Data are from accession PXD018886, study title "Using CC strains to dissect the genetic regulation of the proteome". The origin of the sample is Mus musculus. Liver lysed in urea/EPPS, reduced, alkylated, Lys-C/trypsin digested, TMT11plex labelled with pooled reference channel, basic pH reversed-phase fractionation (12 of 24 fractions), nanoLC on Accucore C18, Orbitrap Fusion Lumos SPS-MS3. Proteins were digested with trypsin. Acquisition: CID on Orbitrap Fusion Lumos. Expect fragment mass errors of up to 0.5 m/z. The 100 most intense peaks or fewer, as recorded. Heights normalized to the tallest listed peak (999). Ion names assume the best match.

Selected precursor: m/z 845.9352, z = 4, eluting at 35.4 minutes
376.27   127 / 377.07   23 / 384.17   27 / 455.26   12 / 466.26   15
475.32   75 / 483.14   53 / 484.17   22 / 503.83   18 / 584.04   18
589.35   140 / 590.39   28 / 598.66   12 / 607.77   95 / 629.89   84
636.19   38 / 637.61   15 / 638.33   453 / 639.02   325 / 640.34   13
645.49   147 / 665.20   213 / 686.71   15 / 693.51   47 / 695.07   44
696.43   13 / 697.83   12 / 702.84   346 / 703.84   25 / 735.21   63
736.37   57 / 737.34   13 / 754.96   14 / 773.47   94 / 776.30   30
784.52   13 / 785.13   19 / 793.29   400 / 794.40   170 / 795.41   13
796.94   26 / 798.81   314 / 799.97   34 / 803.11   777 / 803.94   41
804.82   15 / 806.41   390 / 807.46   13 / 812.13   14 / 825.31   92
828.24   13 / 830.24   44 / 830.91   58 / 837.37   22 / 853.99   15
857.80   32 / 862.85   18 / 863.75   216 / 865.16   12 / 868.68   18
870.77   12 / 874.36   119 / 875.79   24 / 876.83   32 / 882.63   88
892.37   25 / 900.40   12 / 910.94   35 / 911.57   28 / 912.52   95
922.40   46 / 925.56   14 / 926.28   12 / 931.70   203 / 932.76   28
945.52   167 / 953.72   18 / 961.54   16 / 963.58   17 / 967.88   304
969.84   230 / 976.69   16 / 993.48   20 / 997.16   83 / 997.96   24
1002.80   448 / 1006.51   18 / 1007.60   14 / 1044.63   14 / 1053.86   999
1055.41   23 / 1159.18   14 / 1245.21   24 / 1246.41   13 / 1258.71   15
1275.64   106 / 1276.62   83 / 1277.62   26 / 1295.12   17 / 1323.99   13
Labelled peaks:
376.27 y1 +K[+229.1629]
665.20 y4 +MAS
793.29 y6 +GA
825.31 y15^2
882.63 y16^2 +D
773.47 b7
830.24 b8 +G
629.89 b12^2
1002.80 b19^2
776.30 y6-17
945.52 y8-18
794.40 y6+i
Candidate: RVSMELGGLAPFIVFDSANVDQAVAGAMASK[+229.1629]
Probability correct: 0.90
Runners-up: none
Mods: a TMT 6/10/11-plex tag on K31 | Formula: C146[13C]4H243N38[15N]O45S2 | Precursor mass error: -10.5 ppm | Explained intensity: 22% | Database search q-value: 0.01 | From protein: Succinate-semialdehyde dehydrogenase, mitochondrial (Aldh5a1, Q8BWF0) | Location: 290-320 | Organism: Mus musculus | Measured neutral mass: 3379.712 Da | Order taken from the database: R1-G7, L9-F12, I13-F15, S17-N19, V20-A25, G26-A27, M28-S30